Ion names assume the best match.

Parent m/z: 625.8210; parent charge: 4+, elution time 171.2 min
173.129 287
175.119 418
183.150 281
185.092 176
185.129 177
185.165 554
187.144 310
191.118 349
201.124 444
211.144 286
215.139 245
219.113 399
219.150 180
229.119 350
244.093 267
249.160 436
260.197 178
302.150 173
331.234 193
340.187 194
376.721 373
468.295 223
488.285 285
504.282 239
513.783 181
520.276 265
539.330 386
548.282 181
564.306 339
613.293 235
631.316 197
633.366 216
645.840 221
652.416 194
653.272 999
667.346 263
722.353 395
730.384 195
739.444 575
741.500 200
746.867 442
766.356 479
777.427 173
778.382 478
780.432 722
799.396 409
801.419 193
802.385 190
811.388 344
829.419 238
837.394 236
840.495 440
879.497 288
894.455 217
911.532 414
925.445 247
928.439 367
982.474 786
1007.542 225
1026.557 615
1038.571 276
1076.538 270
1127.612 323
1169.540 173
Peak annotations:
mz,ion
260.197,y2
331.234,y3
468.295,y4
539.330,y5
652.416,y6
739.444,y7
840.495,y8
911.532,y9
1026.557,y10
513.783,y10^2
1127.612,y11
564.306,y11^2
645.840,y12^2
746.867,y14^2
811.388,y15^2
520.276,b4
633.366,b5
780.432,b6
879.497,b7
802.385,y15-H2O^2
925.445,y17-H2O^2
249.160,a2
173.129,internal SL-CO
185.129,internal LA
201.124,internal SL
229.119,internal DI
504.282,internal KDIF
Rank 1: IYKDIFVESDYTDATSLAHAIK
Posterior probability: 0.99
Mods: none | Elemental formula: C114H174N26O37 | Precursor neutral mass: 2499.255 Da | Residues whose order the peaks leave open: I1-D4, S9-D10, I21-K22

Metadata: Sample source (organism): Drosophila melanogaster. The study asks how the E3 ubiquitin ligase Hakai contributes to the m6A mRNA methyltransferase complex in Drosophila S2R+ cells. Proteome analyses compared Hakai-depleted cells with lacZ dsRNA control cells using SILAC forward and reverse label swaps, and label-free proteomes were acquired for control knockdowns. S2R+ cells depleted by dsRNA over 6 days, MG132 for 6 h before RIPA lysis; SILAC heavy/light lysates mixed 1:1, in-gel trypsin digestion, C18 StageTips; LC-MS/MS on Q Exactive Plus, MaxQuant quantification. Sample conditions: strain: S2R+; material: cells; genotype: control knockdown (lacZ dsRNA). The protease here was trypsin. How were the spectra acquired? On Q Exactive Plus, using HCD.